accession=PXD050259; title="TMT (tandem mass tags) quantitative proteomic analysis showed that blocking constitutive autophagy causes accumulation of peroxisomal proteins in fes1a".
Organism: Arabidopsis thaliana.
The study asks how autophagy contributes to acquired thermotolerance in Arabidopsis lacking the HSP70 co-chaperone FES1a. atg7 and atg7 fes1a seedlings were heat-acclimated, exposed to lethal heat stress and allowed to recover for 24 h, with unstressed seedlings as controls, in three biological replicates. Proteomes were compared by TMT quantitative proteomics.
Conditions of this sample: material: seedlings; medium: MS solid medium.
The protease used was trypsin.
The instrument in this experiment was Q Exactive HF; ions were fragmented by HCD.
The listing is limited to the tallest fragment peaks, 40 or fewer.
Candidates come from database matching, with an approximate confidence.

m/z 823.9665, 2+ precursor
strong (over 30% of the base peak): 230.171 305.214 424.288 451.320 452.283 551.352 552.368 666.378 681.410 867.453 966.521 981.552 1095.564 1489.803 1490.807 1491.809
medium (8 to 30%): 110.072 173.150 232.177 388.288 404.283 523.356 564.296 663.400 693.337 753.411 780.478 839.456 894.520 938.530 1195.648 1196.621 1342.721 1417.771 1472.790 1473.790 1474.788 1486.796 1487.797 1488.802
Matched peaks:
mz,ion
451.320,y1+ +K[TMTpro]
552.368,y2+ +T
681.410,y3+ +E
780.478,y4+ +V
894.520,y5+ +N
981.552,y6+ +S
1195.648,y8+ +VD
452.283,b1+ +[TMTpro]-F
551.352,b2+ +V
666.378,b3+ +D
753.411,b4+ +S
867.453,b5+ +N
966.521,b6+ +V
1095.564,b7+ +E
1196.621,b8+ +T
663.400,y3-H2O+
424.288,a1+
523.356,a2+
839.456,a5+
938.530,a6+
305.214,intact tag
Proposed peptides: {"[TMTpro]-FVDSNVETK[TMTpro]": "very high, 99%"}
Mods: a TMTpro tag on the N-terminus and a TMTpro tag on K9 | Calculated monoisotopic mass: 1645.9172 Da | Backbone bonds with an ion: 8 of 8 | Neutral mass: 1645.918 Da | Stretches of unproven order: none